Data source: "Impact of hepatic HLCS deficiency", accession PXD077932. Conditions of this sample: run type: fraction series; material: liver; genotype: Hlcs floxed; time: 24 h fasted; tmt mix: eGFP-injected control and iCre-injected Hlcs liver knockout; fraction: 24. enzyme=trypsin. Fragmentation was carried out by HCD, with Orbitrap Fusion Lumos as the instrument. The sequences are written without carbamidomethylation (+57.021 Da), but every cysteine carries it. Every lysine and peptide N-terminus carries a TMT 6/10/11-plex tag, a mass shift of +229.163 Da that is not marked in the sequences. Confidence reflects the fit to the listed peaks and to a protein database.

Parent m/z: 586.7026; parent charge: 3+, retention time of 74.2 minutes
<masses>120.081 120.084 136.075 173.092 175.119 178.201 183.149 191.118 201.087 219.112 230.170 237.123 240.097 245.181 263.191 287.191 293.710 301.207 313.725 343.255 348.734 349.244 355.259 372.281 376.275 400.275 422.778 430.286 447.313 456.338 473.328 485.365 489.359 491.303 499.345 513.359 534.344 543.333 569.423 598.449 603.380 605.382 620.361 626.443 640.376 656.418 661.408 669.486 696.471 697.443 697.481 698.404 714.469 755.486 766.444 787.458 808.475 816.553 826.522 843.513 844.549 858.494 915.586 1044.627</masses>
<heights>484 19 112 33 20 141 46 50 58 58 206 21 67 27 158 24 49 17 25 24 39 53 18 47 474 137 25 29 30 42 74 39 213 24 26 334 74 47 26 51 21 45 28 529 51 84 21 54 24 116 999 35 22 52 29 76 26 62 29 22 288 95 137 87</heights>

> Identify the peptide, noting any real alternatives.
1) GLLLAFAEQPIK | 0.99

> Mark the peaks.
120.081 immonium F
173.092 AE-CO internal
191.118 AF-CO internal
201.087 AE internal
219.112 AF internal
230.170 cleaved tag
245.181 y2 2+
287.191 b1
293.710 y3 2+
372.281 a2
376.275 y1
400.275 b2
485.365 a3
489.359 y2
513.359 b3
598.449 a4
626.443 b4
669.486 a5
697.443 y4-NH3
697.481 b5
714.469 y4
816.553 a6
843.513 y5
844.549 b6
915.586 b7
1044.627 b8

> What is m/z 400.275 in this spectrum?
The ion observed at m/z 400.275 is b2. It represents the first 2 residues (GL), charge 1+.

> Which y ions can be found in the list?
y1, y2, y3, y4 and y5.

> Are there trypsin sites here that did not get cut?
It has none.

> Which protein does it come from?
FGGY carbohydrate kinase domain-containing protein (Fggy, A2AJL3), residues 32 to 43.